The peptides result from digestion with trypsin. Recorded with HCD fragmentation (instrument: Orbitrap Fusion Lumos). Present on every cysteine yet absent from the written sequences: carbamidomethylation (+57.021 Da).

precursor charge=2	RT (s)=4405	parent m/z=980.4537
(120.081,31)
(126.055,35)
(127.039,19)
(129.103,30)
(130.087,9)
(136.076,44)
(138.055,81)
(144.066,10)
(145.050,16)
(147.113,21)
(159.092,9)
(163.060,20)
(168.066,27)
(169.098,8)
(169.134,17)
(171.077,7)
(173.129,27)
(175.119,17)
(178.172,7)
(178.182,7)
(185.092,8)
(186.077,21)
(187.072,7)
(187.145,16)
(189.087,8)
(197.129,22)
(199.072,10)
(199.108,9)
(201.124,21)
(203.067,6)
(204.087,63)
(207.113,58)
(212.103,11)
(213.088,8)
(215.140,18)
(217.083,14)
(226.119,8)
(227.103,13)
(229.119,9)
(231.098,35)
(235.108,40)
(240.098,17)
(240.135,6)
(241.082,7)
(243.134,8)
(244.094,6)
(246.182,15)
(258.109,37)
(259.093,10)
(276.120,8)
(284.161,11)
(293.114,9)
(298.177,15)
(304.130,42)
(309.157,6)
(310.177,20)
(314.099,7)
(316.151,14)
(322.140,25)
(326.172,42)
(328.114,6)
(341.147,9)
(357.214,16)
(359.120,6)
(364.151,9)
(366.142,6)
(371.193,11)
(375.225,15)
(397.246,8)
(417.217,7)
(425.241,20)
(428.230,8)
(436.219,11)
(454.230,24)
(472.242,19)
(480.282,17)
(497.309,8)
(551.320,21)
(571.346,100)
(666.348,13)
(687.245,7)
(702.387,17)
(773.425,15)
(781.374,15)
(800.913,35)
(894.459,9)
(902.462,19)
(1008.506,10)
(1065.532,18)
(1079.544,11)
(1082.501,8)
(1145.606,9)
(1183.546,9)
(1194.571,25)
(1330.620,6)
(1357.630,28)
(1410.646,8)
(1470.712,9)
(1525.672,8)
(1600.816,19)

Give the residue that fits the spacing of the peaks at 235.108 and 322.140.
Peak-to-peak difference 87.032; matches serine (S), residue mass 87.032.

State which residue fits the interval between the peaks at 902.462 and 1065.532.
The step is 163.070; tyrosine (Y) has residue mass 163.063 and matches it.

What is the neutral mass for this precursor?
The calculation (m/z − 1.00728) × 2 returns 1958.893 Da.

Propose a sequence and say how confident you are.
SFSIDSEEYEAMPVEVK 0.99

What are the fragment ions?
[(571.346, "y5"), (207.113, "a2"), (136.076, "imm Y"), (326.172, "int(PVE)"), (304.130, "b3-H2O"), (235.108, "b2"), (120.081, "imm F"), (129.103, "y1-H2O"), (322.140, "b3"), (1194.571, "y10"), (147.113, "y1"), (425.241, "int(PVEV)"), (902.462, "y8"), (1065.532, "y9"), (702.387, "y6"), (357.214, "y3-H2O"), (246.182, "y2"), (375.225, "y3"), (773.425, "y7"), (316.151, "int(SID)"), (130.087, "y1-NH3"), (364.151, "int(YEA)"), (1410.646, "y12"), (1525.672, "y13"), (417.217, "b4-H2O")]

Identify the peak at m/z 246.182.
At m/z 246.182: y2, corresponding to the last 2 residues (VK), charge 1+.